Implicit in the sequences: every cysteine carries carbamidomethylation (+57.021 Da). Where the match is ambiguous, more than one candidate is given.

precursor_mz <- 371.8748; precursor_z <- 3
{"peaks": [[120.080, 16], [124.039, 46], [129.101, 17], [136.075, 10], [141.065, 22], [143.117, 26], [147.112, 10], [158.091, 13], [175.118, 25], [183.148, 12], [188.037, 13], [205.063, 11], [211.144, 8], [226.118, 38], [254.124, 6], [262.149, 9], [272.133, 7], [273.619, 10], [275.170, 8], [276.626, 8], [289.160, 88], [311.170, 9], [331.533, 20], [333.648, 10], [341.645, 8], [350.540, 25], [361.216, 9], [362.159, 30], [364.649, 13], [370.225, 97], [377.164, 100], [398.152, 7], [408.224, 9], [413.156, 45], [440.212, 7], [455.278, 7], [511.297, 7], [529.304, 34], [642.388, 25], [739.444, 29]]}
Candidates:
1) GM(+15.99)GLPLERPK (firm)
Theoretical neutral mass: 1112.6012 Da | Error: +1.2 ppm | Share of listed intensity explained: 35% | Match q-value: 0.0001 | Protein: Probable citrate synthase, mitochondrial (cts-1, P34575) | Taxon: Caenorhabditis elegans | Observed mass: 1112.603 Da | Stretches of unproven order: G1-M2, G3-L4, E7-P9
Ion assignments: y1-H2O 129.10 | b2-CH4SO 141.07 | y1 147.11 | b2 205.06 | b4-CH4SO 311.17 | prec-CH4SO^3 350.54 | y6-H2O^2 361.22 | y6^2 370.23 | b5-CH4SO 408.22 | y8^2 455.28 | y4-H2O 511.30 | y4 529.30 | y5 642.39 | y6 739.44

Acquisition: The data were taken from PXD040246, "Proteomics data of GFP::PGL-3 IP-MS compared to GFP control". This one is from Caenorhabditis elegans. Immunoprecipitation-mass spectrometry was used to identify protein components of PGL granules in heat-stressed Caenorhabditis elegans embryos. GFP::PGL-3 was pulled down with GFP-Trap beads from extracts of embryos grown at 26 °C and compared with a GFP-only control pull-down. Experimental condition: material: embryos; treatment: heat stress (26 °C); extract: GFP-Trap immunoprecipitation. The protease here was trypsin. MS/MS on Orbitrap Exploris 480, fragmentation by HCD.